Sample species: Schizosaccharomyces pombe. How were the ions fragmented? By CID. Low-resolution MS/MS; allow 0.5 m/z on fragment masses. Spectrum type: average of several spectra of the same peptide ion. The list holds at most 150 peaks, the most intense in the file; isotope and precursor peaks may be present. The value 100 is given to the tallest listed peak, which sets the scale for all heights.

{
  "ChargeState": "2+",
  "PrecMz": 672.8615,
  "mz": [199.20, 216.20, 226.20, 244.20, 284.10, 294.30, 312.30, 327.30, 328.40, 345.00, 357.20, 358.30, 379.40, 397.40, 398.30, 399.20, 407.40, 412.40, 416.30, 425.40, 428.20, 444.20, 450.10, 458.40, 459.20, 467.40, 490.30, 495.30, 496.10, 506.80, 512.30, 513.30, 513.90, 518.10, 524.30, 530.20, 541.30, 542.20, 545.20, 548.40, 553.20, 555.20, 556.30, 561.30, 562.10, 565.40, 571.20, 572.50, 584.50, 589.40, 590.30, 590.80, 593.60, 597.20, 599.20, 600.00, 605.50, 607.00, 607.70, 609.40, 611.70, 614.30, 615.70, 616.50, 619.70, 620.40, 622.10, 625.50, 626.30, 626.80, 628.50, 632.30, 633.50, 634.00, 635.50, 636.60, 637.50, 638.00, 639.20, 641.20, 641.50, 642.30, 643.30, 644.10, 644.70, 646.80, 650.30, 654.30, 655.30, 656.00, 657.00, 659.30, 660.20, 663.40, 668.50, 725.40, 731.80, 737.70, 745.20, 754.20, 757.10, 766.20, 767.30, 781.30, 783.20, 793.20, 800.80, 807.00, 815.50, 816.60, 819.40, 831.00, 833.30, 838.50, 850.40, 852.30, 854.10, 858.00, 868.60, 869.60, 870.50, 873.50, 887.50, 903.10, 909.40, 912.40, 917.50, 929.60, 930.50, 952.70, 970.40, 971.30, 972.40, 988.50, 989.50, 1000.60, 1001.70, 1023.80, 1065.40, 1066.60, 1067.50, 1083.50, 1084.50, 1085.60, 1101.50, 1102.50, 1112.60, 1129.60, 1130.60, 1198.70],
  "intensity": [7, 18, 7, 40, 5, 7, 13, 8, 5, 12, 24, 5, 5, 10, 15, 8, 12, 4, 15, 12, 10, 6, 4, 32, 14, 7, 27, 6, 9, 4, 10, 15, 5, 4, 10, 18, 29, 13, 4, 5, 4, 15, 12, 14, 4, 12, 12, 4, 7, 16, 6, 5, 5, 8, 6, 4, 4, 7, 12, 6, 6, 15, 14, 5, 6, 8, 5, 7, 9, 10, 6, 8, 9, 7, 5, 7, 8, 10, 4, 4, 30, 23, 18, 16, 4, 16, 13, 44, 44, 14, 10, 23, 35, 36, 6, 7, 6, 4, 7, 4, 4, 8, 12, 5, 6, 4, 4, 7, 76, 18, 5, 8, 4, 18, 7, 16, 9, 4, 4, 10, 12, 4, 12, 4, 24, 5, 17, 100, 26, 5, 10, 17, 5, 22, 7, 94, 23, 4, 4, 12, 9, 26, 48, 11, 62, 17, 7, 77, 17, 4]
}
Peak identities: y2 +PK at 244.20; y3 +L at 357.20; y4 +T at 458.40; y6 +PI at 668.50; y7 +F at 815.50; y8 +N at 929.60; y9 +A at 1000.60; y10 +E at 1129.60; y10++ at 565.40; b2 +NT at 216.20; b4 +EA at 416.30; b5 +N at 530.20; b8 +FPI at 887.50; b9 +T at 988.50; b10 +L at 1101.50; b11 +P at 1198.70; y2-H2O at 226.20; y10-NH3 at 1112.60; b5-H2O at 512.30; b5-NH3 at 513.30; b6-H2O at 659.30; b9-H2O at 970.40; b10-H2O at 1083.50; precursor-H2O++ at 663.40; y3 isotope at 358.30; y7 isotope at 816.60; y8 isotope at 930.50; b9 isotope at 989.50; y9 isotope at 1001.70; b10 isotope at 1102.50; y10 isotope at 1130.60
ID: NTEANFPITLPK, probability 99%
PTMs: none; Bonds covered: 9 of 11; Source protein: Meiotically up-regulated gene 31 protein (mug31, Q9US56); Order not shown by the fragments: N1-T2, P7-I8